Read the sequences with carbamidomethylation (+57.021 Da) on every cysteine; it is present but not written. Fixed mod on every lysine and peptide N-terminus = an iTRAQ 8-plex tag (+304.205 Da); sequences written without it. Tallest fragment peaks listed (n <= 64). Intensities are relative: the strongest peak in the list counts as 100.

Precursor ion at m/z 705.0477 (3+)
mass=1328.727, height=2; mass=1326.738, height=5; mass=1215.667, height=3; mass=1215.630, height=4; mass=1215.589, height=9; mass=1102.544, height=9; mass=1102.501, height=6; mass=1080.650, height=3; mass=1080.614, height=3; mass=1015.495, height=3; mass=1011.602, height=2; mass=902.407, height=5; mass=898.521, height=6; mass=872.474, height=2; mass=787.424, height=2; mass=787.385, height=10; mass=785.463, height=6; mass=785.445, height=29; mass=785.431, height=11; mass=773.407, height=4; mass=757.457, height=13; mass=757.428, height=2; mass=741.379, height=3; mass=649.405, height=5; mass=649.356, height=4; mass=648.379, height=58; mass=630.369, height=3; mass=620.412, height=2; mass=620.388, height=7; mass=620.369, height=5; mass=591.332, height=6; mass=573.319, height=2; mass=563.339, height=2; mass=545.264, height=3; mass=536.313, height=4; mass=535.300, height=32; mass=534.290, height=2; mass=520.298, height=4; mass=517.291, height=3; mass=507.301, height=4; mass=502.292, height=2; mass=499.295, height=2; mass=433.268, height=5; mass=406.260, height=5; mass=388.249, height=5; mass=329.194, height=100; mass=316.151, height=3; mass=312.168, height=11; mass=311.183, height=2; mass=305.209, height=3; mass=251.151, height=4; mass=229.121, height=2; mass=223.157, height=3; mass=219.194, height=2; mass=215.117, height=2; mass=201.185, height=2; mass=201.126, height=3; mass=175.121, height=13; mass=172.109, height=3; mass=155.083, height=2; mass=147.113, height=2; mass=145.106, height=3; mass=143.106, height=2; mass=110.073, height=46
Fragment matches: y(1) +R = 175.121, y(3) +PG = 329.194, y(5) +TD = 545.264, y(7) +LE = 787.385, y(8) +D = 902.407, y(9) +L = 1015.495, y(10) +S = 1102.544, y(11) +L = 1215.630, y(12) +I = 1328.727, b(1) +T = 406.260, b(2) +E = 535.300, b(3) +L = 648.379, b(4) +H = 785.445, b(5) +I = 898.521, b(6) +L = 1011.602, b(9) +SLD = 1326.738, y(2)-NH3 = 215.117, y(3)-H2O = 311.183, y(3)-NH3 = 312.168, b(2)-H2O = 517.291, b(3)-H2O = 630.369, b(7)-H2O = 1080.650, a(2) = 507.301, a(3) = 620.388, SLD internal = 316.151, immonium H = 110.073, cleaved tag = 305.209
Call: TELHILSLDLETDPGR, probability 99%
Modified residues: only the fixed ones | Calculated monoisotopic mass: 2112.1370 Da | Error: -7.4 ppm | Cleavages seen: 12 of 15

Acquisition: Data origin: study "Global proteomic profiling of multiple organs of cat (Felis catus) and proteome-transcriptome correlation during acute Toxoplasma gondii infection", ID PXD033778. Sample source (organism): Felis catus. Sample conditions: time: 7 days post-infection. The protease used was trypsin. Data were collected on TripleTOF 5600.